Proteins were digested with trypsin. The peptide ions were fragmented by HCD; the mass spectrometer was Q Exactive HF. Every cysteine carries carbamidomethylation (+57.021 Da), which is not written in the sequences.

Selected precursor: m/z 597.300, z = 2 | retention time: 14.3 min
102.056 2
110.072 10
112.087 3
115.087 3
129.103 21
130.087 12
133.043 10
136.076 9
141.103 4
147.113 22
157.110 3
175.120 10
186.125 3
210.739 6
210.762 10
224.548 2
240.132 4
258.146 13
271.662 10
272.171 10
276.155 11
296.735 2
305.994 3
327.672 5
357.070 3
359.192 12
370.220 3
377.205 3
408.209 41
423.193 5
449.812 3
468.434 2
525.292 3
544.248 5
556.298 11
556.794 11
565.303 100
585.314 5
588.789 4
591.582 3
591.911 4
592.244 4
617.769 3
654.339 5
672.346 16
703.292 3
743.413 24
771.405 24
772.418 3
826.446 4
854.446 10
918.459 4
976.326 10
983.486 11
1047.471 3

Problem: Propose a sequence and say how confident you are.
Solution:
1) RGGVSQSVM(ox)EK | 99%

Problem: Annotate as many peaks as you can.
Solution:
mz,ion
102.056,imm E
112.087,imm R-NH3
129.103,y1-H2O
130.087,y1-NH3
147.113,y1
258.146,y2-H2O
276.155,y2
327.672,b7-H2O^2
359.192,y3-CH4SO
370.220,b4
377.205,b8-H2O^2
423.193,y3
565.303,precursor-CH4SO^2
585.314,b6
588.789,precursor-NH3^2
654.339,b7-H2O
672.346,b7
743.413,a8
771.405,b8
854.446,b9-CH4SO
918.459,b9
983.486,b10-CH4SO
1047.471,b10

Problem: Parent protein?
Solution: (R)-2-hydroxy-4-methylpentanoate CoA-transferase (hadA, Q5U921), residues 148 to 158.

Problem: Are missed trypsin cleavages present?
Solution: 1, namely after R1.

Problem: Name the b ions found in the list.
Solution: b4, b6, b7, b8, b9 and b10.

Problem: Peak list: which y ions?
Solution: y1, y2 and y3.